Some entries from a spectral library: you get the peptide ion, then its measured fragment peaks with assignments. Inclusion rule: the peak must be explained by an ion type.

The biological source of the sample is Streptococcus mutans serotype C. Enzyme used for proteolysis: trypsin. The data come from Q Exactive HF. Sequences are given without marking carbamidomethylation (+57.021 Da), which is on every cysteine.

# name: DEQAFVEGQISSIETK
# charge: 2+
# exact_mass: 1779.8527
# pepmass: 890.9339
129.10 (40) (y1-H2O), 147.11 (13) (y1), 201.12 (14) (int IS), 217.08 (19) (a2)
245.08 (41) (b2), 248.16 (21) (y2), 315.13 (12) (int EGQ), 373.13 (87) (b3)
377.20 (22) (y3), 444.17 (89) (b4), 577.32 (19) (y5), 591.24 (17) (b5)
664.35 (51) (y6), 777.43 (16) (y7), 962.51 (65) (y9), 1091.56 (100) (y10)
1190.61 (58) (y11)
$$$$
Certainty: 0.99